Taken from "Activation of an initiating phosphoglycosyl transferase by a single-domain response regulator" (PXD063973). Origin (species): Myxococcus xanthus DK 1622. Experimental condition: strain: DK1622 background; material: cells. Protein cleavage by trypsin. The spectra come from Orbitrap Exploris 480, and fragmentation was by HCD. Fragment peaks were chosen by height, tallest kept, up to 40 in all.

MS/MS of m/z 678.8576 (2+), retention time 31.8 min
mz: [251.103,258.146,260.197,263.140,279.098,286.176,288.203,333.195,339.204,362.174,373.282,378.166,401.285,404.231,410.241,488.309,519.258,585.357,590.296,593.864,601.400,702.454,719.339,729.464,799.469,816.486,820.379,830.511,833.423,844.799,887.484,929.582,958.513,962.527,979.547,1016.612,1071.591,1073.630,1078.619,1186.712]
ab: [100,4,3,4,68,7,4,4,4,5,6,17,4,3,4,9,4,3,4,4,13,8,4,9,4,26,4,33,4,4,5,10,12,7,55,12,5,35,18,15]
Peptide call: DYVYNTIDLLK (99%)
Elemental formula: C63H97N13O20; Monoisotopic mass: 1355.6973 Da; Share of listed intensity explained: 57%; Source protein: 2-oxoisovalerate dehydrogenase complex, E1 component, beta subunit (MXAN_4565, Q1D3P0); Precursor neutral mass: 1355.701 Da; Peptide ends: one end was not made by the enzyme; Order taken from the database: D1-Y2, N5-I7, L10-K11
Peak assignments: {"260.197": "y2", "373.282": "y3", "488.309": "y4", "816.486": "y7", "979.547": "y8", "1078.619": "y9", "279.098": "b2", "378.166": "b3", "962.527": "y8-NH3", "251.103": "a2", "263.140": "internal YV"}